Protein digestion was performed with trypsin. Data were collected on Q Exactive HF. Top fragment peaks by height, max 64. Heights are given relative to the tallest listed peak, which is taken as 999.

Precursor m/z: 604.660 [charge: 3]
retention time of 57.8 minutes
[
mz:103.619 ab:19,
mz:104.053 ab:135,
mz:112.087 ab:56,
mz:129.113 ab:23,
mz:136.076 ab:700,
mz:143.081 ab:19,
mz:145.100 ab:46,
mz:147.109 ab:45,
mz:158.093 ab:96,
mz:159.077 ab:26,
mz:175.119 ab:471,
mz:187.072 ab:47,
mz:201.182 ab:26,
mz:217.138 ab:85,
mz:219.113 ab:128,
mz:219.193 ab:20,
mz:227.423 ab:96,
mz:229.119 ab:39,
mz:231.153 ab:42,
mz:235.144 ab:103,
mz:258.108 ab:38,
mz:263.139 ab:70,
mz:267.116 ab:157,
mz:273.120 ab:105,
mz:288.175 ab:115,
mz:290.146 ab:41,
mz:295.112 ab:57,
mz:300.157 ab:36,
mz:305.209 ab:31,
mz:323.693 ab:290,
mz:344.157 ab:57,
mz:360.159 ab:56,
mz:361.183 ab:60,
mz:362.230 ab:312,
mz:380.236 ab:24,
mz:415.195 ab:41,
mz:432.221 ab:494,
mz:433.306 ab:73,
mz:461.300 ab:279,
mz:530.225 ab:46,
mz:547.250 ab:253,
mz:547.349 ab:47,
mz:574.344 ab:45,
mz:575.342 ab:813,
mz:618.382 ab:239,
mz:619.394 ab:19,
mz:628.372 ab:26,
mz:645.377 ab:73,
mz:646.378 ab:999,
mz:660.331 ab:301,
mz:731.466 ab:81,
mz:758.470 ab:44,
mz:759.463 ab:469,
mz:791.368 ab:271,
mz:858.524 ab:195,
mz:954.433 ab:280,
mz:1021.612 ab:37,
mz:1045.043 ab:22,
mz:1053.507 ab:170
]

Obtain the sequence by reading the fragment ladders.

Charge 3+ and m/z 604.660 put the neutral mass of the precursor at 1810.958 Da.

For the y series, read from the C-terminus and start from water plus a proton (19.018):
y1 175.119: +156.101 = R
y2 290.146: +115.027 = D
y3 361.183: +71.037 = A
y4 432.221: +71.038 = A
y5 547.250: +115.029 = D
y6 660.331: +113.081 = L/I
y7 791.368: +131.037 = M
y8 954.433: +163.065 = Y
y9 1053.507: +99.074 = V
The whole peptide (MH+) lies 758.46 above the last y ion, matching a gap, not read here

b-ion ladder, read starting at the N-terminus, from a single proton (1.007):
b1 362.230: +361.223 = G with the terminal +304.21
b2 461.300: +99.070 = V
b3 575.342: +114.042 = N
b4 646.378: +71.036 = A
b5 759.463: +113.085 = L/I
b6 858.524: +99.061 = V

The peptide that matches is [iTRAQ8plex]-GVNAIVYMIDAADR, with a calculated mass of 1810.955 Da. The mass differences alone cannot distinguish L from I.

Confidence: 99%
Fragment assignments: 646.378 is b4, 575.342 is b3, 136.076 is immonium Y, 432.221 is y4, 175.119 is y1, 759.463 is b5, 362.230 is b1, 660.331 is y6, 954.433 is y8, 461.300 is b2, 791.368 is y7, 547.250 is y5, 618.382 is a4, 858.524 is b6, 1053.507 is y9, 267.116 is internal-YM-CO, 104.053 is immonium M, 273.120 is y2-NH3, 235.144 is internal-VY-CO, 158.093 is y1-NH3, 731.466 is a5, 433.306 is a2, 263.139 is internal-VY, 361.183 is y3, 295.112 is internal-YM, 344.157 is y3-NH3, 112.087 is immonium R-NH3, 360.159 is internal-MID, 547.349 is a3, 187.072 is internal-DA, 530.225 is y5-NH3, 290.146 is y2, 415.195 is y4-NH3, 229.119 is internal-ID, 258.108 is internal-DAA, 1021.612 is b7, 300.157 is internal-IDA, 159.077 is internal-DA-CO, 628.372 is b4-H2O, 129.113 is immonium R, 143.081 is internal-AA